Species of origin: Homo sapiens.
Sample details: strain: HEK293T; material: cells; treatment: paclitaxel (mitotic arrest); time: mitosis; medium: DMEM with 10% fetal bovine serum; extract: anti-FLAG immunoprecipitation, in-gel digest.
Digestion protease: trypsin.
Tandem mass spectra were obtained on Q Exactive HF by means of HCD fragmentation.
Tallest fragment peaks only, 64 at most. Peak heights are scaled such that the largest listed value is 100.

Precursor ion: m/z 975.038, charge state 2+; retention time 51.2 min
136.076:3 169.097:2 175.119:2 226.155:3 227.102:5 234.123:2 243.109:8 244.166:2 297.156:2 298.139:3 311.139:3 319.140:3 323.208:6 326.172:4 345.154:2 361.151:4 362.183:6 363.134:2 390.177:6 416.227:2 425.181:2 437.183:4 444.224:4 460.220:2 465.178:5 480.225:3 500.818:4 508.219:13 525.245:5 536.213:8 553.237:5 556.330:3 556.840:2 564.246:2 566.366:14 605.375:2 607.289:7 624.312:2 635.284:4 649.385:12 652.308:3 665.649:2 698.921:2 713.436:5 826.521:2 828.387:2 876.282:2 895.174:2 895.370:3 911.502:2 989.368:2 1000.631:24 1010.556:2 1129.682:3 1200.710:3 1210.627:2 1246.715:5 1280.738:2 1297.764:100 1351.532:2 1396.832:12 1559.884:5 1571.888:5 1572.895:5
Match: AGNFYVPAEPK[+57.0215]LAFVIR (0.70)
Observed mass: 1948.061 Da
Peak assignments: 136.08 immonium Y, 169.10 internal-PA, 175.12 y1, 227.10 internal-EP, 243.11 b3, 298.14 internal-PAE, 311.14 internal-FY, 319.14 internal-GNF, 362.18 a4, 390.18 b4, 425.18 internal-NFY, 500.82 y8^2+, 525.25 a5, 536.21 b5-17, 553.24 b5, 556.33 y9-18^2+, 605.38 y5, 624.31 a6, 635.28 b6-17, 649.39 y11^2+, 652.31 b6, 698.92 y12^2+, 713.44 internal-PK[+57.0215]LAFV, 1000.63 y8, 1129.68 y9, 1200.71 y10, 1280.74 y11-17, 1297.76 y11, 1396.83 y12, 1559.88 y13